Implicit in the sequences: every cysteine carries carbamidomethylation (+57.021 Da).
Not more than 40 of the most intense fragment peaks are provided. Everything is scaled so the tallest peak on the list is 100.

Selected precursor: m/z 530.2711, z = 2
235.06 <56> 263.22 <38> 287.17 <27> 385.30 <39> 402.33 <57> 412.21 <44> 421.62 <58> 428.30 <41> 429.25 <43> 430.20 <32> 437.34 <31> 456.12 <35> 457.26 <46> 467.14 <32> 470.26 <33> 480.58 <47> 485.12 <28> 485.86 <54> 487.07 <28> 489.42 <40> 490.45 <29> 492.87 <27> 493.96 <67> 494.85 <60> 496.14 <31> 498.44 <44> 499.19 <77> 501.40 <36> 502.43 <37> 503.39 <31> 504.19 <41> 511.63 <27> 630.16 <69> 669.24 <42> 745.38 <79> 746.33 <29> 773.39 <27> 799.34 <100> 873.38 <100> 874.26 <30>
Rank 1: VSGADIDQVR
Match probability: 98%
Modified residues: none; Chemical formula: C43H74N14O17; Calculated mass: 1058.5356 Da; Explained intensity: 24%; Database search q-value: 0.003; Source protein: RND efflux transporter (PP_5173, Q88CK7); Location: 668-677; Organism: Pseudomonas putida; Neutral mass: 1058.528 Da
Peak labels: 287.17 a4 | 402.33 y3 | 437.34 y8 2+ | 630.16 y5 | 745.38 y6 | 746.33 y6 M+1 | 873.38 y8 | 874.26 y8 M+1

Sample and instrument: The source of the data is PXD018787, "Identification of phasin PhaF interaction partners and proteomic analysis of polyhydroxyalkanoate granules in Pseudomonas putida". Species sampled: Pseudomonas putida KT2440. Recorded for this sample: strain: KT2440; material: PHA granules; medium: M63 nitrogen-limited minimal medium with 15 mM sodium octanoate; time: 24 hours; extract: glycerol gradient granule isolation. Protein cleavage by trypsin. MS2 spectra: CID, acquired on LTQ Orbitrap Velos. Fragment m/z values are accurate only to about 0.5.